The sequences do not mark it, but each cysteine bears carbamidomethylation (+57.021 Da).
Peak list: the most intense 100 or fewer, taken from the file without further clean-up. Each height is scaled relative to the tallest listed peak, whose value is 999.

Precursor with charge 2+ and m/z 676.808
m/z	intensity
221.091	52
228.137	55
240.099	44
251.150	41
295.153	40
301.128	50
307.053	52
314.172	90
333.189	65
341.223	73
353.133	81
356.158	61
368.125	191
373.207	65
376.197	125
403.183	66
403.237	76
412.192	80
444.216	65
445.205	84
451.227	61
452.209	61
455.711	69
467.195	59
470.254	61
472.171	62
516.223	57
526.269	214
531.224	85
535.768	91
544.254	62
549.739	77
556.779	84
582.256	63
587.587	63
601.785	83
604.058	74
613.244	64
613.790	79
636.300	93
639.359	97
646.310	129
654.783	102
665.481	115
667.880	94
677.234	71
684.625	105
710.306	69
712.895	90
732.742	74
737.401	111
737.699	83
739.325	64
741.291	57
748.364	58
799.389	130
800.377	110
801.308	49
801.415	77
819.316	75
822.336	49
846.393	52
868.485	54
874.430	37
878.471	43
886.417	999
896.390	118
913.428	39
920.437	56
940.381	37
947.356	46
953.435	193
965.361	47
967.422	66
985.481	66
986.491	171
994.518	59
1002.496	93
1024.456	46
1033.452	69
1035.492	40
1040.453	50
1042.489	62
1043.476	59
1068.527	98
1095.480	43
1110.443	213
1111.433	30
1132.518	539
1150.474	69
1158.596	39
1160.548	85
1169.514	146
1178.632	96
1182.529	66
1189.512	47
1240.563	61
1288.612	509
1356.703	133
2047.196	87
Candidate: GYM[Oxidation]VSCLVDHR
Posterior probability: 0.99
Chemical formula: C56H89N17O18S2; Calculated monoisotopic mass: 1351.6013 Da; Explained intensity: 26%; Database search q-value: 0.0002; Source protein: Golgi apparatus protein 1 (Glg1, Q61543); Protein's organism: Mus musculus; Observed mass: 1351.601 Da
Peak labels:
886.417  y7
1132.518  y9
526.269  y4
368.125  b3
799.389  y6
1068.527  y9-CH4SO
639.359  y5
985.481  y8
467.195  b4
221.091  b2
295.153  y2-NH3

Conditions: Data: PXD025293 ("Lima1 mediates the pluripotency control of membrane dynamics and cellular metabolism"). The sample is from Mus musculus. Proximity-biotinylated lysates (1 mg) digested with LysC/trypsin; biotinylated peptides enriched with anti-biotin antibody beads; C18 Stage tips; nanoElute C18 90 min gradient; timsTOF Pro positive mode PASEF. Conditions of this sample: treatment: proximity-dependent biotinylation of Lima1 interactors; extract: anti-biotin antibody enrichment of biotinylated peptides. The enzyme used for digestion was trypsin. The data come from timsTOF Pro. Fragment m/z values are singly charged equivalents where a charge could be assigned, and as recorded otherwise.